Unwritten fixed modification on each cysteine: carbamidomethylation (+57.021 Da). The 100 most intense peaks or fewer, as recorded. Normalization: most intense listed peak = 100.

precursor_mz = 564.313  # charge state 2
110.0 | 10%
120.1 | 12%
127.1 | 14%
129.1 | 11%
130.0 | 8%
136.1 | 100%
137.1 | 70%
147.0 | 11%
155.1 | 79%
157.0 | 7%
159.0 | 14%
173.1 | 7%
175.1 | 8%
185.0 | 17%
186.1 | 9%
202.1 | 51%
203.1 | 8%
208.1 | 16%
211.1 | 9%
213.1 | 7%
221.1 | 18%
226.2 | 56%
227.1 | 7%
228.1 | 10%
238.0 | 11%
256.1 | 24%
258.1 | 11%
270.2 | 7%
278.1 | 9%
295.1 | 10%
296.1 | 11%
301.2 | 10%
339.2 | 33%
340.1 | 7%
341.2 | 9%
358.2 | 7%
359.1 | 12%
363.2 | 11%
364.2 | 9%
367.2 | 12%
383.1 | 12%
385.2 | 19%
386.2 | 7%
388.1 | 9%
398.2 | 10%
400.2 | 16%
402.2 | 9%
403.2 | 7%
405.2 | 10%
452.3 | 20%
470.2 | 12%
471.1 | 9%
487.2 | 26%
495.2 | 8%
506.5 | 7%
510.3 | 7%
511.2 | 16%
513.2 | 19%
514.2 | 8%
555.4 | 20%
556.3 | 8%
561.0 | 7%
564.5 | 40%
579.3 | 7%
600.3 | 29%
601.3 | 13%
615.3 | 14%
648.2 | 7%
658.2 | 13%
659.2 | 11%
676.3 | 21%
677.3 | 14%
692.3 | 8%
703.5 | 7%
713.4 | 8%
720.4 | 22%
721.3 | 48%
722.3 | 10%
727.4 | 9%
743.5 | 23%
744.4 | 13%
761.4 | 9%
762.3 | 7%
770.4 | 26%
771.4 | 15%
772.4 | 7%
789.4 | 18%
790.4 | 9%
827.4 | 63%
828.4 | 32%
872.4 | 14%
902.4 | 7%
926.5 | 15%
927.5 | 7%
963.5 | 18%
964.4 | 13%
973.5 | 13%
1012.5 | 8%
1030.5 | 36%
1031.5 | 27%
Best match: PGTEQYLLAK(+8)
Confidence: 0.99
Could also be: n/a
Modifications: a heavy SILAC label on K10
Monoisotopic mass: 1126.6114 Da
Backbone bonds with an ion: 8 of 9
Precursor neutral mass: 1126.611 Da
Order not shown by the fragments: A9-K10
What each peak is:
- y2 +AK(+8), 226.2
- y3 +L, 339.2
- y4 +L, 452.3
- y5 +Y, 615.3
- y6 +Q, 743.5
- y7 +E, 872.4
- y8(2+) +T, 487.2
- y9 +G, 1030.5
- b3 +PGT, 256.1
- b4 +E, 385.2
- b5 +Q, 513.2
- b6 +Y, 676.3
- b7 +L, 789.4
- b8 +L, 902.4
- y2-18, 208.1
- b3-18, 238.0
- b4-18, 367.2
- b5-18, 495.2
- b6-18, 658.2
- a2, 127.1
- a3, 228.1
- a6, 648.2
- y1 or b2, 155.1
- b9 or y8, 973.5
- p-18(2+), 555.4
- imm(Y), 136.1
- b5 13C, 514.2
- y6 13C, 744.4
- b7 13C, 790.4
- y9 13C, 1031.5

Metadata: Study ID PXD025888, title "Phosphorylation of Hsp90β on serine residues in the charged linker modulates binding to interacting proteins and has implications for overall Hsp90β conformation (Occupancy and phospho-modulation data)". The sample was prepared from Homo sapiens. These spectra were measured on Orbitrap Fusion. Low-resolution MS/MS; allow 0.5 m/z on fragment masses.